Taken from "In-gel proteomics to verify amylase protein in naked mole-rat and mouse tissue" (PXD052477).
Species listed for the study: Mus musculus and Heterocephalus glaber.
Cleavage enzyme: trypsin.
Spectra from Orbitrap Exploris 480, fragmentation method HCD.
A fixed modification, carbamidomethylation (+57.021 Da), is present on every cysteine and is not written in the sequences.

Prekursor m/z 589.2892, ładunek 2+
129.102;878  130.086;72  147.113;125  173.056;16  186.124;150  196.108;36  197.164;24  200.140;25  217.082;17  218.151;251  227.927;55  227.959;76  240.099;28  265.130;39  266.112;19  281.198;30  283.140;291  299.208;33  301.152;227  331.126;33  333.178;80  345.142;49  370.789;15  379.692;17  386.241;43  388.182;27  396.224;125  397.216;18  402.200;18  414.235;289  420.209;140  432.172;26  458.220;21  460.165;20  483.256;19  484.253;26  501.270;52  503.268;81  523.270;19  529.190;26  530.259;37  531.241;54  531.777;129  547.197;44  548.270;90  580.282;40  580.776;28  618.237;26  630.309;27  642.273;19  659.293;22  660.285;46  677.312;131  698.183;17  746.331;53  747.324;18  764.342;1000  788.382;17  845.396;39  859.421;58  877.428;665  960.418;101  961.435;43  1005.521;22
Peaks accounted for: 147.113 = y1 +K, 218.151 = y2 +A, 333.178 = y3 +D, 420.209 = y4 +S, 548.270 = y5 +Q, 677.312 = y6 +E, 764.342 = y7 +S, 877.428 = y8 +I, 1005.521 = y9 +K, 503.268 = y9++, 531.777 = y10++ +G, 173.056 = b2 +DG, 301.152 = b3 +K, 414.235 = b4 +I, 501.270 = b5 +S, 630.309 = b6 +E, 379.692 = b7++ +Q, 845.396 = b8 +S, 960.418 = b9 +D, 129.102 = y1-H2O, 130.086 = y1-NH3, 200.140 = y2-H2O, 402.200 = y4-H2O, 530.259 = y5-H2O, 531.241 = y5-NH3, 659.293 = y6-H2O, 660.285 = y6-NH3, 746.331 = y7-H2O, 747.324 = y7-NH3, 859.421 = y8-H2O, 523.270 = y10-NH3++, 283.140 = b3-H2O, 396.224 = b4-H2O, 397.216 = b4-NH3, 483.256 = b5-H2O, 386.241 = a4, 580.282 = precursor-H2O++, 580.776 = precursor-NH3++, 186.124 = int. GK, 217.082 = int. SE, 299.208 = int. GKI, 331.126 = int. QSD, 345.142 = int. SEQ, 432.172 = int. SEQS, 460.165 = int. EQSD
Sequence: DGKISEQSDAK - very high
Mods: none
Theoretical neutral mass: 1176.5622 Da
Mass error: +1.4 ppm
Matched intensity: 91%